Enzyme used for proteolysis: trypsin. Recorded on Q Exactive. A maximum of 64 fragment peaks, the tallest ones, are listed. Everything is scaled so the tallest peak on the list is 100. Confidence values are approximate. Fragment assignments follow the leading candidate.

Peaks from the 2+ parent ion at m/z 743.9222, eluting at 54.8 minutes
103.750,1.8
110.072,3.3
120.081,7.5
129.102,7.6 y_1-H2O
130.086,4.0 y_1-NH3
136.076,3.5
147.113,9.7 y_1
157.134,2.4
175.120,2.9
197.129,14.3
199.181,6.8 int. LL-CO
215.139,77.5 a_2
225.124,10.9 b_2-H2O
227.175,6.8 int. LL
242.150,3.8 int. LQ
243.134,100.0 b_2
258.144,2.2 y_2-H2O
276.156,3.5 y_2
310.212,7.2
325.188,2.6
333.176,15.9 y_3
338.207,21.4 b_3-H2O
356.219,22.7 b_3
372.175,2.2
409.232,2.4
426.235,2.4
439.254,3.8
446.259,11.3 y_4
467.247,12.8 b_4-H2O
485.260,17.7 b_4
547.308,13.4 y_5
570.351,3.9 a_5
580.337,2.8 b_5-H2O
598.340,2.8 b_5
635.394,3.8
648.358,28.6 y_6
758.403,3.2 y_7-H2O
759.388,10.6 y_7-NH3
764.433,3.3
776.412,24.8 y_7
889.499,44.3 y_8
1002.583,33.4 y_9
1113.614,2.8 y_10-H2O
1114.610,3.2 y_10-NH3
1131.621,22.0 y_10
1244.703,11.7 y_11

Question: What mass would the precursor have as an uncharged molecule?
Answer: 1485.830 Da, obtained as 2 × (m/z − 1.00728).

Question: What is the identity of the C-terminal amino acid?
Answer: Lysine, written K.

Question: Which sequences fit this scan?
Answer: ELLEILQTTLGEK 99%

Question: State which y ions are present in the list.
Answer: y1, y2, y3, y4, y5, y6, y7, y8, y9, y10 and y11.

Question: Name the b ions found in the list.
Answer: b2, b3, b4 and b5.

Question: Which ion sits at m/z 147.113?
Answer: The ion y_1 accounts for m/z 147.113: the last residue (K), charge 1+.

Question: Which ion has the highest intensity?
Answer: At m/z 243.134: b_2, corresponding to the first 2 residues (EL), charge 1+.